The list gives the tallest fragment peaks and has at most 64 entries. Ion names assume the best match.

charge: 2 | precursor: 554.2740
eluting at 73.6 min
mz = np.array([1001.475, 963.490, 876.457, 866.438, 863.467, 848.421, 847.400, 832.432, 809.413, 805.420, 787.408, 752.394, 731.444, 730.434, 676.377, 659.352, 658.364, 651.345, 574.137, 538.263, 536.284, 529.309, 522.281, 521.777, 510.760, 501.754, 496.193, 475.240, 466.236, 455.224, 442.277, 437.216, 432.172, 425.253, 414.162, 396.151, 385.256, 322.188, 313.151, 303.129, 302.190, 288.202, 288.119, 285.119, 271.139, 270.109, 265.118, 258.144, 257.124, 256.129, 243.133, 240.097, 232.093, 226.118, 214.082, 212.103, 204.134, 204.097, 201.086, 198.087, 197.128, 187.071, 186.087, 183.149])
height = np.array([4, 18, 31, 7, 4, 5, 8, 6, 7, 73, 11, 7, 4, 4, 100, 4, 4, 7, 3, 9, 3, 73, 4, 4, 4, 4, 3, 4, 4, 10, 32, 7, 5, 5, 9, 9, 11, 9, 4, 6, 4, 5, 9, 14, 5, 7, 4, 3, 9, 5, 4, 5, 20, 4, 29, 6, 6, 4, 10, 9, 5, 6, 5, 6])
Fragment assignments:
internal AE	201.086
a3+	204.097
b3-H2O+	214.082
b3+	232.093
internal SAE-H2O	270.109
b4-H2O+	285.119
internal SAE	288.119
y2+	288.202
b4+	303.129
y3+	385.256
b5-H2O+	414.162
y4-NH3+	425.253
b5+	432.172
y4+	442.277
y10-H2O++	501.754
y10++	510.760
y5+	529.309
y6-H2O+	658.364
y6-NH3+	659.352
y6+	676.377
y7-H2O+	787.408
y7+	805.420
y8+	876.457
y9+	963.490
Proposed peptide: SGSAEFSGPLR (confidence 99%)
Chemical formula: C47H74N14O17 | Theoretical neutral mass: 1106.5356 Da | Precursor error: -2.0 ppm | Matched intensity: 69% | Backbone bonds with an ion: 9 of 10 | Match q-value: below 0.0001 | Precursor neutral mass: 1106.533 Da | Order taken from the database: L10-R11

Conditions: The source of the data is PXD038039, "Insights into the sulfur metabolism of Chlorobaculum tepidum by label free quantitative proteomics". Sample species: Chlorobaculum tepidum TLS. The sample: material: whole cell lysate; time: 20 hours post incubation. Protease used: trypsin. Fragmentation was carried out by HCD.